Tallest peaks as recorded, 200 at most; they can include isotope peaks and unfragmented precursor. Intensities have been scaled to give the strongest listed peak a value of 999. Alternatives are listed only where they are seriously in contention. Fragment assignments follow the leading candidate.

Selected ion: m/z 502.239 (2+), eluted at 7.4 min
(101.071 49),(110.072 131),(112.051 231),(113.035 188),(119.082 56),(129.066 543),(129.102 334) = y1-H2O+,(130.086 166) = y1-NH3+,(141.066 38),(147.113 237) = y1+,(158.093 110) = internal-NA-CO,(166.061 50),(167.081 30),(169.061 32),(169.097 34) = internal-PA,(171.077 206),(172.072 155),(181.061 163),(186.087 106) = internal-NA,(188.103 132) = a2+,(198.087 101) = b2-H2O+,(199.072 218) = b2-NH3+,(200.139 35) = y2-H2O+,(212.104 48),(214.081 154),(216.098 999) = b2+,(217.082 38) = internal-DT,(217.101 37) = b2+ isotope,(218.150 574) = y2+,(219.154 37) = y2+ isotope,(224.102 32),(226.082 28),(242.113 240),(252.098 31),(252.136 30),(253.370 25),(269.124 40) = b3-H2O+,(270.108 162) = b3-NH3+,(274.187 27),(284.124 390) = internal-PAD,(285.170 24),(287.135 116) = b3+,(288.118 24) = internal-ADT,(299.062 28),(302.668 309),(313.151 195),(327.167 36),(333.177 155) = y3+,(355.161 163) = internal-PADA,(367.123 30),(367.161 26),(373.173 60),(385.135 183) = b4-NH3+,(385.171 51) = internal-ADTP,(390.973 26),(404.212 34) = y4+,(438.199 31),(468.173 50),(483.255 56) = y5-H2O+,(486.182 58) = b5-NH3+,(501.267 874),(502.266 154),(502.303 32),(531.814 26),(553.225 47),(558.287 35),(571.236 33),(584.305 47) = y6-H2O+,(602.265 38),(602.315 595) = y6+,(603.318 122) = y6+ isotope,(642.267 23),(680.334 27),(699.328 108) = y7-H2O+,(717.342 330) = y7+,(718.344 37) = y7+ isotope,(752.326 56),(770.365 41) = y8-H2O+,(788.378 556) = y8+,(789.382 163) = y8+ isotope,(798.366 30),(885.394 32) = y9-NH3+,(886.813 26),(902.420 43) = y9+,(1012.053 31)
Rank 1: TNADTPADAK (almost certain, 99%)
PTMs: none; Theoretical neutral mass: 1002.4618 Da; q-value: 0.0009; Observed mass: 1002.463 Da

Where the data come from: The sample: organism: mouse gut metagenome; material: faeces. The digest was prepared with trypsin. Spectra from Q Exactive HF, fragmentation method HCD.